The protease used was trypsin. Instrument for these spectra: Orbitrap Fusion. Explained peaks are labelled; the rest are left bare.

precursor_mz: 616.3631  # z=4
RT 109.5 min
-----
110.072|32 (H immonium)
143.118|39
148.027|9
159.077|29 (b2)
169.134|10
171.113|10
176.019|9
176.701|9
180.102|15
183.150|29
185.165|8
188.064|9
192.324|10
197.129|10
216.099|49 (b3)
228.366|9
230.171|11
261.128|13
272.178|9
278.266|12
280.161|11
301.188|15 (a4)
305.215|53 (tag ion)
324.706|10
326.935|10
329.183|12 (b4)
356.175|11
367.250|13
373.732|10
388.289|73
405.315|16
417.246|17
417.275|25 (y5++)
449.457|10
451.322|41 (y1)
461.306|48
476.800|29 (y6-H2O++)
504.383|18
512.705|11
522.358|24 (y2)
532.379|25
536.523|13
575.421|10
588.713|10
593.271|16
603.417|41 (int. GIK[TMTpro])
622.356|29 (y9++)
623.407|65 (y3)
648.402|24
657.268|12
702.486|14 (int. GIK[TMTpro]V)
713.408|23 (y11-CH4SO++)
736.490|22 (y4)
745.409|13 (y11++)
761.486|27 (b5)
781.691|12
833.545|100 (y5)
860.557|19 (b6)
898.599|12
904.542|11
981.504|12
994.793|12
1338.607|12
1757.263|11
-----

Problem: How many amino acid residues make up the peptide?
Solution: Number of residues: 18.

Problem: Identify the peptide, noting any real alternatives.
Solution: SAGIK[TMTpro]VIM[Oxidation]VTGDHPITAK[TMTpro] 99%

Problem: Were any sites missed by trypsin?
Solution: The enzyme failed to cut after K5, giving a count of 1.

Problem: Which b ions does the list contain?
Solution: b2, b3, b4, b5 and b6.

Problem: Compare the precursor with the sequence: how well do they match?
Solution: Theoretical m/z = 616.3629, thus error = +0.4 ppm.